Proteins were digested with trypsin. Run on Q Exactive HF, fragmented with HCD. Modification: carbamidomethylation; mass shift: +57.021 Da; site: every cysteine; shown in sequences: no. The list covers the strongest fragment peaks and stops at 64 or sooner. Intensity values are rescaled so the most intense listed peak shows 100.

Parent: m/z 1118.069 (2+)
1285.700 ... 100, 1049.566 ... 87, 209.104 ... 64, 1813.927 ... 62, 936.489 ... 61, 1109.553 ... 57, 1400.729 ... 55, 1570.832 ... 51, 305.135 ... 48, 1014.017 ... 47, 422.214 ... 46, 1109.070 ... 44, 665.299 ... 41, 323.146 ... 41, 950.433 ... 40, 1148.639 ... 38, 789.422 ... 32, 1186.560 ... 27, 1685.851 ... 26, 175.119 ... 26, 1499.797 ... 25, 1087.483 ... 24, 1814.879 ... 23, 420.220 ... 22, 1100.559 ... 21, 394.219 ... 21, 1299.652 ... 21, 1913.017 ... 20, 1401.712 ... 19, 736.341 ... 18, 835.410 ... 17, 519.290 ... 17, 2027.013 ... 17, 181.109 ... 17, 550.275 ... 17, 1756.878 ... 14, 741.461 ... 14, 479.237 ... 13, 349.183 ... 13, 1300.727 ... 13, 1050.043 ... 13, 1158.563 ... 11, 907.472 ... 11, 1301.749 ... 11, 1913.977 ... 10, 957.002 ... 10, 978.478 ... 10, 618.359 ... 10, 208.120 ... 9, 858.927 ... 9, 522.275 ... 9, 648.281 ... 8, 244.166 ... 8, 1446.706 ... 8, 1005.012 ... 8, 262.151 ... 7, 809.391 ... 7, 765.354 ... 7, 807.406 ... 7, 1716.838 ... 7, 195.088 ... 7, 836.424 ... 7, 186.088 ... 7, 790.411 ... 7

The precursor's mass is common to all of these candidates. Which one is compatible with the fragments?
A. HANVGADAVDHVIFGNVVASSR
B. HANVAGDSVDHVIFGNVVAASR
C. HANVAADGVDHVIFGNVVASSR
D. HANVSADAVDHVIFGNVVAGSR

Option A, HANVGADAVDHVIFGNVVASSR.

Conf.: 0.99
Labelled peaks: 175.119 y1; 181.109 a2; 186.088 int AN; 209.104 b2; 262.151 y2; 305.135 b3-H2O; 323.146 b3; 349.183 y3; 394.219 a4; 420.220 y4; 422.214 b4; 479.237 b5; 519.290 y5; 522.275 a6; 550.275 b6; 618.359 y6; 648.281 b7-NH3; 665.299 b7; 736.341 b8; 789.422 y8; 807.406 a9; 809.391 b16(2+); 835.410 b9; 858.927 b17(2+); 907.472 y18(2+); 936.489 y9; 950.433 b10; 957.002 y19(2+); 978.478 b20-H2O(2+); 1005.012 y20-H2O(2+); 1014.017 y20(2+); 1049.566 y10; 1087.483 b11; 1109.070 precursor-H2O(2+); 1109.553 precursor-NH3(2+); 1148.639 y11; 1158.563 a12; 1186.560 b12; 1285.700 y12; 1299.652 b13; 1400.729 y13; 1446.706 b14; 1499.797 y14; 1570.832 y15; 1685.851 y16; 1716.838 b17; 1756.878 y17; 1813.927 y18; 2027.013 y20